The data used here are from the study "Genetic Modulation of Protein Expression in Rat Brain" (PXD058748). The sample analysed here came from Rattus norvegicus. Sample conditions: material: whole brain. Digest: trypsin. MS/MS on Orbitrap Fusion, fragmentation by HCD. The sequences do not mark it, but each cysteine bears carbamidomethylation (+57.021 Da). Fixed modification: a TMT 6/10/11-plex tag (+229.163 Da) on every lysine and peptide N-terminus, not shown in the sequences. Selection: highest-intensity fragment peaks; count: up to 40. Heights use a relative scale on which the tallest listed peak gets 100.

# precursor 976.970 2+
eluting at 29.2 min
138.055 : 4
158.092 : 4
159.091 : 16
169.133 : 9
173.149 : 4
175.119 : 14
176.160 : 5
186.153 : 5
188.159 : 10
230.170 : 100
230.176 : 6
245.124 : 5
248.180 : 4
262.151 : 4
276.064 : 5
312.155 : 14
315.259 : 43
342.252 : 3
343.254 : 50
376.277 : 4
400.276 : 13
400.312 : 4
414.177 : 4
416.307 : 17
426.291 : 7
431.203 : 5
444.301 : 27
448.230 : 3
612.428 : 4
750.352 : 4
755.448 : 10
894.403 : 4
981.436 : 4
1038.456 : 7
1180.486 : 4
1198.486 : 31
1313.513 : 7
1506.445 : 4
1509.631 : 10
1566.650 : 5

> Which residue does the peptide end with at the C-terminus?
Arginine (R)

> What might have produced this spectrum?
1. LTPVDCGSSGGSGTWSR (99%)

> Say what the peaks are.
158.09 y1-17, 159.09 imm. W, 175.12 y1, 230.17 intact tag, 245.12 y2-17, 262.15 y2, 276.06 internal DC, 312.16 internal PVD, 315.26 a1, 343.25 b1, 416.31 a2, 426.29 b2-18, 431.20 y3-17, 444.30 b2, 448.23 y3, 750.35 y7, 755.45 b5, 894.40 y9, 981.44 y10, 1038.46 y11, 1180.49 y12-18, 1198.49 y12, 1313.51 y13, 1509.63 y15

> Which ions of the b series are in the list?
b1, b2 and b5.

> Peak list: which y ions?
y1, y2, y3, y7, y9, y10, y11, y12, y13 and y15.

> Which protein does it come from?
Mitogen-activated protein kinase kinase kinase 10 (Map3k10, D3ZG83), residues 518 to 534.